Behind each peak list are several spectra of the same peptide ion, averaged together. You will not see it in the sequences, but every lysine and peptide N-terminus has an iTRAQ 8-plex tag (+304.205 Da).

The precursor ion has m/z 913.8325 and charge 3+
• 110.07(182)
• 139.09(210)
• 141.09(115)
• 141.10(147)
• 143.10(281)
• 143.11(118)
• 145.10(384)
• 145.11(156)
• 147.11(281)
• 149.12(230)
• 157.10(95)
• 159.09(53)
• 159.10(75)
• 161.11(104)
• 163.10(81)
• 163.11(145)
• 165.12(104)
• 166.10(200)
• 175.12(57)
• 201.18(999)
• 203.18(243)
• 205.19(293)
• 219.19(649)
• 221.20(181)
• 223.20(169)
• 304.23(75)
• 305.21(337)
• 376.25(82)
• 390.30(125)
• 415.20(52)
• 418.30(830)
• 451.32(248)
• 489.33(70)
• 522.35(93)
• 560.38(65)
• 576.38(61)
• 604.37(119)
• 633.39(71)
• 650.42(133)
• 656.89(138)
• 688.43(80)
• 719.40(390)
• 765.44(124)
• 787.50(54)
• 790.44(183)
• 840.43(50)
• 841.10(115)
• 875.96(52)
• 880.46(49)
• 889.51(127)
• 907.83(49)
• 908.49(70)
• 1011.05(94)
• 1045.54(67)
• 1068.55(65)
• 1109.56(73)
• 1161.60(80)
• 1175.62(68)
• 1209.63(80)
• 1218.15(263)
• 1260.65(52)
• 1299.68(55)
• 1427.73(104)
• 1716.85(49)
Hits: {"LWDAVTGQHDKDDQAK": 0.99}
PTMs: only the fixed ones | Formula: C99[13C]21H191N32[15N]3O37 | Calculated mass: 2738.4756 Da | Explained intensity: 37% | Order not shown by the fragments: T6-Q8, H9-D10
Ion assignments:
• 110.07(182) = H immonium
• 139.09(210) = unknown
• 141.09(115) = unknown
• 141.10(147) = unknown
• 143.10(281) = unknown
• 143.11(118) = unknown
• 145.10(384) = unknown
• 145.11(156) = unknown
• 147.11(281) = unknown
• 149.12(230) = unknown
• 157.10(95) = unknown
• 159.09(53) = W immonium
• 159.10(75) = unknown
• 161.11(104) = unknown
• 163.10(81) = unknown
• 163.11(145) = unknown
• 165.12(104) = unknown
• 166.10(200) = unknown
• 175.12(57) = unknown
• 201.18(999) = unknown
• 203.18(243) = unknown
• 205.19(293) = unknown
• 219.19(649) = unknown
• 221.20(181) = unknown
• 223.20(169) = unknown
• 304.23(75) = unknown
• 305.21(337) = intact tag
• 376.25(82) = unknown
• 390.30(125) = a1
• 415.20(52) = unknown
• 418.30(830) = b1
• 451.32(248) = y1
• 489.33(70) = unknown
• 522.35(93) = y2
• 560.38(65) = unknown
• 576.38(61) = a2
• 604.37(119) = b2
• 633.39(71) = y3-NH3
• 650.42(133) = y3
• 656.89(138) = y6 2+
• 688.43(80) = unknown
• 719.40(390) = b3
• 765.44(124) = y4
• 787.50(54) = unknown
• 790.44(183) = b4
• 840.43(50) = unknown
• 841.10(115) = unknown
• 875.96(52) = unknown
• 880.46(49) = y5
• 889.51(127) = b5
• 907.83(49) = precursor-H2O 3+
• 908.49(70) = unknown
• 1011.05(94) = y13 2+
• 1045.54(67) = b13 2+
• 1068.55(65) = y14 2+
• 1109.56(73) = b14 2+
• 1161.60(80) = y15 2+
• 1175.62(68) = b8
• 1209.63(80) = unknown
• 1218.15(263) = unknown
• 1260.65(52) = unknown
• 1299.68(55) = unknown
• 1427.73(104) = b10
• 1716.85(49) = unknown

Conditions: Sample species: Escherichia coli. Which fragmentation method? HCD.